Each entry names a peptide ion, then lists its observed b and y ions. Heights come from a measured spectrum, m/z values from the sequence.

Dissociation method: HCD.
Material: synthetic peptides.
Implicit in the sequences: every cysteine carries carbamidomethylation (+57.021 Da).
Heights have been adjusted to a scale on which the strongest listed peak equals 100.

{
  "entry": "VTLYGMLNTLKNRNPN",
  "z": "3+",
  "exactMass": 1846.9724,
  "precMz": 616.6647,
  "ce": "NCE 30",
  "Mz": [133.061, 201.123, 230.114, 500.258, 535.789, 592.331, 614.300, 657.851, 686.362, 742.395, 767.893, 824.435, 855.480, 874.959, 956.527, 1070.570, 1183.654],
  "ab": [11, 32, 30, 5, 7, 7, 11, 10, 83, 12, 100, 78, 7, 28, 6, 8, 4],
  "ann": ["y1", "b2", "y2", "y4", "y9++", "y10++", "y5", "y11++", "y12++", "y6", "y13++", "y14++", "y7", "y15++", "y8", "y9", "y10"]
}

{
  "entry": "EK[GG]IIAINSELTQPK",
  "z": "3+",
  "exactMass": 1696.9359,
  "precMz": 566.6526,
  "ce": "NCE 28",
  "Mz": [147.113, 244.166, 293.682, 335.200, 391.742, 401.719, 448.764, 458.740, 473.272, 485.272, 492.280, 515.282, 586.356, 598.356, 669.393, 715.398, 782.477, 802.430, 896.520, 916.473, 983.552, 1029.557, 1112.595],
  "ab": [5, 56, 3, 2, 3, 6, 5, 4, 61, 13, 7, 3, 100, 12, 79, 44, 43, 66, 8, 46, 3, 1, 5],
  "ann": ["y1", "y2", "y5++", "b5++", "b6++", "y7++", "b7++", "y8++", "y4", "b3", "b8++", "y9++", "y5", "b4", "b5", "y6", "b6", "y7", "b7", "y8", "b8", "y9", "b9"]
}

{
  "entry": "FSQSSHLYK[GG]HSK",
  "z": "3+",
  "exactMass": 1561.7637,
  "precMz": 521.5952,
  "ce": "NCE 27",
  "Mz": [147.113, 234.145, 235.108, 371.204, 388.706, 445.248, 513.778, 557.294, 600.810, 613.342, 664.839, 674.289, 708.355, 776.405, 889.489],
  "ab": [2, 3, 14, 3, 1, 2, 4, 5, 28, 2, 42, 1, 100, 6, 4],
  "ann": ["y1", "y2", "b2", "y3", "y5++", "y6++", "y7++", "y8++", "y9++", "y4", "y10++", "b6", "y11++", "y5", "y6"]
}

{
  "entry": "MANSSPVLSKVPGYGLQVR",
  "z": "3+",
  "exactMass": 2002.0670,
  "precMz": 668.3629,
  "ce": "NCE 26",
  "Mz": [175.119, 203.085, 317.128, 404.160, 445.248, 491.192, 494.782, 508.266, 557.800, 572.352, 602.346, 658.888, 687.313, 735.415, 756.948, 792.436, 800.464, 843.981, 865.451, 889.489, 901.002, 936.521, 988.557, 1015.524, 1114.593, 1203.684],
  "ab": [2, 17, 10, 2, 33, 9, 1, 2, 5, 5, 9, 6, 1, 2, 100, 5, 21, 23, 2, 75, 55, 27, 11, 7, 11, 2],
  "ann": ["y1", "b2", "b3", "b4", "y8++", "b5", "y9++", "b10++", "b11++", "y5", "y11++", "y12++", "b7", "y6", "y14++", "y7", "y15++", "y16++", "b17++", "y8", "y17++", "y18++", "y9", "b10", "b11", "y11"]
}

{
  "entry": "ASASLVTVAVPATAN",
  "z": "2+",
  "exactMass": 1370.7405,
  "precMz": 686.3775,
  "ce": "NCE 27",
  "Mz": [133.061, 159.076, 204.098, 305.146, 317.146, 376.183, 430.230, 473.235, 529.298, 572.304, 630.346, 643.341, 729.414, 742.409, 800.451, 843.457, 899.520, 1239.694],
  "ab": [21, 2, 11, 7, 3, 1, 7, 100, 8, 15, 4, 6, 5, 2, 10, 3, 9, 1],
  "ann": ["y1", "b2", "y2", "y3", "b4", "y4", "b5", "y5", "b6", "y6", "b7", "y7", "b8", "y8", "b9", "y9", "b10", "b14"]
}

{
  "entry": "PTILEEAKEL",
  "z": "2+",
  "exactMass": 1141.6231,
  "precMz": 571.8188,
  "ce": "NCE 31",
  "Mz": [132.102, 199.108, 312.192, 389.239, 425.276, 460.277, 506.271, 554.318, 589.319, 683.361, 718.362, 754.398, 831.446, 882.493, 944.530, 1045.578],
  "ab": [29, 100, 48, 35, 21, 26, 28, 21, 26, 24, 35, 18, 77, 10, 50, 35],
  "ann": ["y1", "b2", "b3", "y3", "b4", "y4", "b9++", "b5", "y5", "b6", "y6", "b7", "y7", "b8", "y8", "y9"]
}